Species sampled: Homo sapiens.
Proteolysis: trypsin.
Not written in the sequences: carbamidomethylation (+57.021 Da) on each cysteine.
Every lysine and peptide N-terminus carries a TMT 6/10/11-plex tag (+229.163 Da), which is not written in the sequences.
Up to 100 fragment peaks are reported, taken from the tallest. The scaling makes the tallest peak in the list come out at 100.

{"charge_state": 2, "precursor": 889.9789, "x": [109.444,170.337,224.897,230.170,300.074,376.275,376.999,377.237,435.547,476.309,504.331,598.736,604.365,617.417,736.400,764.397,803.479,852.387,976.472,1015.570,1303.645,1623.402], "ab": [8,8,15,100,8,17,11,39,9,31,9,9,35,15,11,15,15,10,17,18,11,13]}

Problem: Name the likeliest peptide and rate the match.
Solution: FVQCPDGELQK
Match probability: 99%
Other contenders: none close

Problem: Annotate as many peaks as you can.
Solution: 230.170 whole tag | 377.237 b1 | 604.365 b3 | 476.309 b2 | 1015.570 y7 | 376.275 y1 | 976.472 b6 | 803.479 y5 | 764.397 b4 | 617.417 y3 | 1303.645 y9 | 736.400 a4 | 504.331 y2

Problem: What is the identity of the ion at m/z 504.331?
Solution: That's y2 at m/z 504.331, in other words the last 2 residues (QK), charge 1+.

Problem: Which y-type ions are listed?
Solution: y1, y2, y3, y5, y7 and y9.

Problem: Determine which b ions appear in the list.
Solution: b1, b2, b3, b4 and b6.